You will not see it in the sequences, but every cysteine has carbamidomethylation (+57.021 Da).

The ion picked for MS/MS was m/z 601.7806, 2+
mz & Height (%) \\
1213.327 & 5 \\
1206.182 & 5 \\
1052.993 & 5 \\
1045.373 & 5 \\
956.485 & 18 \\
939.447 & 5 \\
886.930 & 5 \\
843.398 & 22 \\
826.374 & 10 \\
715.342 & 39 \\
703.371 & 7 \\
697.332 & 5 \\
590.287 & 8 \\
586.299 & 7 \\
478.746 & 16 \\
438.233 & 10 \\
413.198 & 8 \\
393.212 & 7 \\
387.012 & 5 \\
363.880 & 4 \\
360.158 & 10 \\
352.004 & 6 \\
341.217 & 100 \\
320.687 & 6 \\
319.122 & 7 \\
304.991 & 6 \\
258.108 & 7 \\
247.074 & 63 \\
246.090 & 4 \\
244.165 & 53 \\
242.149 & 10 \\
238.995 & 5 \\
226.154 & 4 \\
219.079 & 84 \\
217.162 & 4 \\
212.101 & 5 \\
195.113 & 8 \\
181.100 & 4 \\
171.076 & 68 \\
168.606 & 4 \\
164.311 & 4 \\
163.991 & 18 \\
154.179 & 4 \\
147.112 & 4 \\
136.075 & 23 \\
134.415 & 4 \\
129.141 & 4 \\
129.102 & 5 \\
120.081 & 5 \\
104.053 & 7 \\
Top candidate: DMLQEMNPPK
Est. probability: 99%
Alternative assignments: none
Calculated mass: 1201.5471 Da; Mass error: -0.4 ppm; Bond coverage: 7 of 9; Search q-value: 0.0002; Neutral mass: 1201.547 Da; Stretches of unproven order: D1-M2, M6-N7
Matched peaks: y1 +K at 147.11, y2 +P at 244.17, y3 +P at 341.22, y5 +MN at 586.30, y6 +E at 715.34, y7 +Q at 843.40, y8 +L at 956.49, y8++ at 478.75, b2 +DM at 247.07, b3 +L at 360.16, y1-H2O at 129.10, y2-H2O at 226.15, y4-NH3 at 438.23, y6-H2O at 697.33, y7-NH3 at 826.37, y7-H2O++ at 413.20, a2 at 219.08, internal-PP at 195.11, internal-NP at 212.10, internal-LQ at 242.15, internal-MN at 246.09, internal-QE at 258.11, imm M at 104.05

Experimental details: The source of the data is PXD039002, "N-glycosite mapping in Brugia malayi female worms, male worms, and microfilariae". The sample was taken from Brugia malayi. Protein cleavage by trypsin. How were the spectra acquired? On Q Exactive, using HCD.